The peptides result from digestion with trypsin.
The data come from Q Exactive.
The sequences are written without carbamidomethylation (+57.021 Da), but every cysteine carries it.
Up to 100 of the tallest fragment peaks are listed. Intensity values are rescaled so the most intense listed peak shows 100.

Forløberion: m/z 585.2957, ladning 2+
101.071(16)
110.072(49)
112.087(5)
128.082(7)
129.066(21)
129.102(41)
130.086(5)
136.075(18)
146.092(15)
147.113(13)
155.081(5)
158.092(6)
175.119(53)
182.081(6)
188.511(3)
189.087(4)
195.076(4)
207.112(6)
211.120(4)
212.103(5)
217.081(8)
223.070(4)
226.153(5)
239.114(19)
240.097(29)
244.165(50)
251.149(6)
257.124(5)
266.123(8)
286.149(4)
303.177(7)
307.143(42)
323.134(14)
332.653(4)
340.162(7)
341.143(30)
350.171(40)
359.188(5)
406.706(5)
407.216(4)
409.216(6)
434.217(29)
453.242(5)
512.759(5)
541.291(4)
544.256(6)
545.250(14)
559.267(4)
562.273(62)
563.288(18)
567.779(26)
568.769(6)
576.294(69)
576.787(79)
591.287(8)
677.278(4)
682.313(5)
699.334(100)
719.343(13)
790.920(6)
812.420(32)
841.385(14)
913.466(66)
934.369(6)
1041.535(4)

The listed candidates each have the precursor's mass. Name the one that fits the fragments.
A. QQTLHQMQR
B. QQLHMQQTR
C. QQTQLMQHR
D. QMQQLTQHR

It's A: QQTLHQMQR.

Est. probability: 99%
Explained peaks: y5 = 699.334; prec-17(2+) = 576.787; prec-18(2+) = 576.294; y7 = 913.466; y4 = 562.273; y1 = 175.119; immonium H = 110.072; y5(2+) = 350.171; y6 = 812.420; b3-17 = 341.143; b2-17 = 240.097; y3 = 434.217; b2-18 = 239.114; a1 = 101.071; y4-17 = 545.250; b6-17 = 719.343; b5-17 = 591.287; int. HQ = 266.123; b3-18 = 340.162; y2 = 303.177; y1-17 = 158.092; int. LH = 251.149; y5-17 = 682.313; immonium R-17 = 112.087; b2 = 257.124; b4-18 = 453.242; y2-17 = 286.149